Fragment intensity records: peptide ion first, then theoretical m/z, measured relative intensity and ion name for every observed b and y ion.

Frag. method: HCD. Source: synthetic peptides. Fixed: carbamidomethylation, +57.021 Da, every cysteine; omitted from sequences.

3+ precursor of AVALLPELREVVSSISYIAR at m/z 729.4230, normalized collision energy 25
171.113 (93) = b2+
175.119 (9) = y1+
242.150 (156) = b3+
246.156 (4) = y2+
355.234 (198) = b4+
359.240 (6) = y3+
361.713 (2) = y6++
448.745 (2) = y8++
468.318 (115) = b5+
482.303 (2) = b9++
498.280 (2) = y9++
522.303 (21) = y4+
546.824 (9) = b10++
565.371 (2) = b6+
596.358 (15) = b11++
609.336 (84) = y5+
645.893 (13) = b12++
689.409 (5) = b13++
690.386 (7) = y12++
722.420 (24) = y6+
746.928 (44) = y13++
809.452 (27) = y7+
811.449 (11) = y14++
832.983 (2) = b16++
859.975 (1000) = y15++
896.484 (67) = y8+
916.517 (265) = y16++
973.060 (127) = y17++
995.552 (32) = y9+
1008.578 (305) = y18++
1058.112 (2) = y19++
1092.641 (11) = b10+
1094.620 (3) = y10+
1191.710 (14) = b11+
1223.663 (3) = y11+
1290.778 (6) = b12+
1464.842 (2) = b14+

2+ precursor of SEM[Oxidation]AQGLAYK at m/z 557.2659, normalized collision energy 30
147.113 (460) = y1+
217.082 (777) = b2+
310.176 (387) = y2+
364.117 (418) = b3+
381.213 (410) = y3+
435.154 (141) = b4+
449.229 (598) = y8++
494.297 (59) = y4+
513.750 (85) = y9++
551.319 (764) = y5+
620.234 (52) = b6+
679.377 (482) = y6+
750.414 (1000) = y7+
804.356 (59) = b8+
897.450 (817) = y8+

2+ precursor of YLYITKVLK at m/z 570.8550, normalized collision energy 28
147.113 (58) = y1+
260.197 (31) = y2+
277.155 (406) = b2+
351.250 (4) = y6++
359.265 (28) = y3+
432.781 (241) = y7++
440.218 (105) = b3+
487.360 (39) = y4+
489.323 (107) = y8++
553.302 (12) = b4+
588.408 (228) = y5+
654.350 (8) = b5+
701.492 (289) = y6+
782.445 (7) = b6+
864.555 (1000) = y7+
881.513 (41) = b7+
977.639 (105) = y8+
994.597 (32) = b8+

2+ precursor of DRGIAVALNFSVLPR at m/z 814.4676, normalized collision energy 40
175.119 (568) = y1+
272.135 (241) = b2+
272.172 (513) = y2+
329.157 (69) = b3+
342.195 (80) = b7++
385.256 (149) = y3+
398.737 (75) = b8++
442.241 (43) = b4+
455.759 (65) = b9++
484.324 (80) = y4+
513.278 (92) = b5+
529.293 (92) = b10++
571.356 (124) = y5+
572.809 (33) = b11++
612.346 (202) = b6+
683.383 (431) = b7+
718.425 (122) = y6+
756.954 (1000) = y14++
796.468 (293) = b8+
832.468 (195) = y7+
910.510 (413) = b9+
945.552 (223) = y8+
1016.589 (542) = y9+
1057.579 (42) = b10+
1115.657 (306) = y10+
1144.611 (147) = b11+
1186.694 (432) = y11+
1243.679 (147) = b12+
1299.778 (93) = y12+
1356.800 (423) = y13+
1453.816 (25) = b14+

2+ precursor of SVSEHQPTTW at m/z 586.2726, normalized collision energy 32
187.108 (383) = b2+
205.097 (900) = y1+
274.140 (34) = b3+
306.145 (683) = y2+
407.193 (19) = y3+
433.704 (25) = b8++
504.245 (148) = y4+
540.241 (245) = b5+
632.304 (41) = y5+
668.300 (1000) = b6+
765.353 (75) = b7+
769.363 (80) = y6+
866.400 (263) = b8+
898.405 (26) = y7+
967.448 (234) = b9+
985.437 (344) = y8+

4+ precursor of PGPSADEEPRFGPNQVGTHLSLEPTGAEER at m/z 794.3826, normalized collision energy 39
155.081 (310) = b2+
175.119 (232) = y1+
304.162 (276) = y2+
339.166 (35) = b4+
380.185 (40) = y7++
433.204 (29) = y3+
504.241 (27) = y4+
525.230 (82) = b6+
561.263 (116) = y5+
620.783 (22) = b12++
654.273 (20) = b7+
658.642 (15) = b19+++
662.310 (117) = y6+
669.836 (33) = y12++
720.360 (10) = y13++
725.347 (42) = b21+++
726.331 (51) = b14++
748.871 (15) = y14++
759.363 (1000) = y7+
783.316 (51) = b8+
790.360 (63) = b15++
798.072 (17) = y22+++
798.405 (50) = y15++
839.895 (36) = b16++
888.406 (259) = y8+
918.929 (57) = b18++
922.442 (19) = y25+++
975.132 (17) = y27+++
987.459 (31) = b19++
996.493 (18) = y19++
1001.490 (227) = y9+
1088.522 (591) = y10+
1196.604 (25) = y22++
1201.606 (234) = y11+
1338.665 (47) = y12+
1496.734 (61) = y14+

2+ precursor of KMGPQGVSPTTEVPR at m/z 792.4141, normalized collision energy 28
175.119 (312) = y1+
260.143 (50) = b2+
272.172 (227) = y2+
371.240 (244) = y3+
542.276 (96) = b5+
607.298 (69) = b12++
634.336 (245) = y12++
662.846 (448) = y13++
698.365 (349) = b7+
728.367 (408) = y14++
785.397 (73) = b8+
799.431 (537) = y7+
886.463 (1000) = y8+
985.531 (165) = y9+
1042.553 (504) = y10+
1213.588 (215) = b12+
1267.664 (174) = y12+
1312.657 (191) = b13+
1324.686 (372) = y13+
1455.726 (71) = y14+

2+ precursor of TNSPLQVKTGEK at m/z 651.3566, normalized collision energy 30
147.113 (154) = y1+
216.098 (732) = b2+
276.155 (9) = y2+
303.130 (378) = b3+
333.177 (95) = y3+
400.183 (25) = b4+
434.225 (216) = y4+
451.769 (57) = y8++
500.295 (820) = y9++
513.267 (49) = b5+
543.811 (945) = y10++
562.320 (449) = y5+
600.833 (144) = y11++
641.325 (32) = b6+
661.388 (275) = y6+
740.394 (46) = b7+
789.446 (292) = y7+
902.531 (171) = y8+
999.583 (1000) = y9+
1026.558 (9) = b10+
1086.615 (432) = y10+
1155.600 (60) = b11+

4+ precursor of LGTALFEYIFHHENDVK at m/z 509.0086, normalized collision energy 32
147.113 (441) = y1+
171.113 (128) = b2+
246.181 (1000) = y2+
272.160 (141) = b3+
343.198 (397) = b4+
361.208 (16) = y3+
371.180 (37) = y6++
434.547 (14) = y10+++
439.709 (269) = y7++
456.282 (248) = b5+
475.251 (108) = y4+
513.244 (493) = y8++
526.584 (21) = y12+++
569.786 (344) = y9++
603.350 (147) = b6+
604.294 (177) = y5+
651.317 (829) = y10++
715.839 (464) = y11++
741.353 (519) = y6+
789.373 (416) = y12++
845.915 (130) = y13++
878.411 (283) = y7+
881.433 (77) = y14++
1025.480 (245) = y8+
1138.564 (61) = y9+
1301.627 (16) = y10+

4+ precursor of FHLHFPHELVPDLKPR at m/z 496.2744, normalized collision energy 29
175.119 (85) = y1+
257.179 (1000) = y4++
272.172 (699) = y2+
285.135 (397) = b2+
363.219 (404) = y6++
398.219 (172) = b3+
400.267 (137) = y3+
401.900 (35) = y10+++
412.753 (23) = y7++
434.251 (132) = y11+++
458.732 (89) = b7++
483.273 (27) = y12+++
513.351 (141) = y4+
523.254 (302) = b8++
528.960 (109) = y13+++
533.816 (54) = y9++
535.278 (90) = b4+
566.654 (236) = y14+++
579.796 (530) = b9++
602.346 (96) = y10++
628.378 (100) = y5+
629.330 (499) = b10++
650.872 (148) = y11++
677.856 (25) = b11++
682.346 (81) = b5+
724.406 (47) = y12++
725.430 (343) = y6+
735.370 (242) = b12++
1257.653 (29) = b10+

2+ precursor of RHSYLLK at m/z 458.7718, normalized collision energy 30
147.113 (711) = y1+
260.197 (297) = y2+
272.635 (170) = b4++
294.167 (31) = b2+
312.192 (11) = y5++
329.177 (202) = b5++
373.281 (29) = y3+
380.721 (15) = y6++
381.199 (70) = b3+
385.719 (28) = b6++
536.344 (17) = y4+
544.263 (467) = b4+
623.376 (26) = y5+
657.347 (1000) = b5+
760.435 (27) = y6+
770.431 (550) = b6+

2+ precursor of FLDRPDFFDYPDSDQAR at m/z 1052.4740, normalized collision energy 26
175.119 (92) = y1+
374.215 (376) = y3+
532.288 (72) = b4+
576.274 (480) = y5+
744.367 (436) = b6+
788.353 (106) = y7+
864.884 (677) = y14++
951.417 (977) = y8+
1153.531 (1000) = b9+
1316.595 (125) = b10+
1360.580 (362) = y11+
1528.674 (443) = b12+
1572.660 (123) = y13+
1730.733 (304) = b14+

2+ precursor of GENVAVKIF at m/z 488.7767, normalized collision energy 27
166.086 (297) = y1+
187.071 (329) = b2+
279.170 (135) = y2+
301.114 (572) = b3+
338.723 (18) = y6++
395.745 (42) = y7++
400.183 (198) = b4+
407.265 (423) = y3+
471.220 (93) = b5+
506.334 (304) = y4+
570.288 (123) = b6+
577.371 (1000) = y5+
676.439 (178) = y6+
698.383 (16) = b7+
790.482 (202) = y7+
811.467 (133) = b8+

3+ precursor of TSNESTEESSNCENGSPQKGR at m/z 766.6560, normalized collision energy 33
189.087 (291) = b2+
232.140 (553) = y2+
585.347 (570) = y5+
667.299 (376) = y12++
710.815 (527) = y13++
775.337 (299) = y14++
839.858 (246) = y15++
843.443 (259) = y8+
890.382 (640) = y16++
933.898 (1000) = y17++
998.419 (357) = y18++
1055.441 (299) = y19++